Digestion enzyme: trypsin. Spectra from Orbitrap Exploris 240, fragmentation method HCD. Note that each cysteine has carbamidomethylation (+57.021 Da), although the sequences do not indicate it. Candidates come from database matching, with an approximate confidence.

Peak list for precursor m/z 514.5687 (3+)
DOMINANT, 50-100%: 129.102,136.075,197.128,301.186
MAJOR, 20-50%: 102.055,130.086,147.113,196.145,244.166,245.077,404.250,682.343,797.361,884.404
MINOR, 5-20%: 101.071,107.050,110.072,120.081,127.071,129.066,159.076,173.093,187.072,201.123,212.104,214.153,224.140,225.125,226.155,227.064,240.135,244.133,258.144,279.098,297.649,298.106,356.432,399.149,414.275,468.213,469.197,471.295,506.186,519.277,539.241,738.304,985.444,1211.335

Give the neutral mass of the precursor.
Taking the proton mass 1.00728 off the m/z and then multiplying by 3 gives 1540.684 Da.

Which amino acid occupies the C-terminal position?
Residue: lysine (K).

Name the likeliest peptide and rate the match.
QIEDATSDYDKEK [very strong, 99%]

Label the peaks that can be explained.
- 101.071: a1
- 102.055: E immonium
- 129.102: y1-H2O
- 130.086: y1-NH3
- 136.075: Y immonium
- 147.113: y1
- 214.153: a2
- 224.140: b2-H2O
- 225.125: b2-NH3
- 258.144: y2-H2O
- 404.250: y3
- 468.213: b4-H2O
- 469.197: b4-NH3
- 519.277: y4
- 539.241: b5-H2O
- 682.343: y5
- 797.361: y6
- 884.404: y7
- 985.444: y8

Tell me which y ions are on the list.
y1, y3, y4, y5, y6, y7 and y8.

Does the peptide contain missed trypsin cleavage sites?
Number missed: 1, directly after K11.